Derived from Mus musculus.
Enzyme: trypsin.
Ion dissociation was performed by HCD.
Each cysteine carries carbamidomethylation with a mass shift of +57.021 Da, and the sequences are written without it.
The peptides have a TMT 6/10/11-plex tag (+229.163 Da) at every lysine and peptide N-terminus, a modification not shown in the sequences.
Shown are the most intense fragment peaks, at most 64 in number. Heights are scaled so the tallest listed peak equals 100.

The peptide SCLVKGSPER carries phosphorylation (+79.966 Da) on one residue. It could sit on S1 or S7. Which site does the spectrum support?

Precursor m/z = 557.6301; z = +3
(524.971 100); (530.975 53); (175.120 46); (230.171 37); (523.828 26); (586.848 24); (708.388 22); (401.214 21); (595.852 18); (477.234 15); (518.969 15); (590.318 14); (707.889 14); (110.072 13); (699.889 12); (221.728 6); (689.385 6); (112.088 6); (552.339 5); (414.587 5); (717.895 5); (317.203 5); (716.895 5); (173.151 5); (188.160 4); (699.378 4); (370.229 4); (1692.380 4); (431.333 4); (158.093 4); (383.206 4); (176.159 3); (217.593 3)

The ions b2+ at 477.234, b5++ at 523.828 and b3+ at 590.318 fit S7 and not S1. It is on S7, making the peptide SCLVKGS[Phospho]PER.

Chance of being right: 99%
Ions assigned: [(112.088, "imm. R-NH3"), (158.093, "y1-NH3+"), (175.120, "y1+"), (230.171, "intact tag"), (317.203, "b1+"), (383.206, "y3-H2O+"), (401.214, "y3+"), (477.234, "b2+"), (523.828, "b5++"), (524.971, "parent-H3PO4+++"), (552.339, "b6++"), (586.848, "b7-H3PO4++"), (590.318, "b3+"), (689.385, "b4+"), (699.889, "b9-H3PO4++")]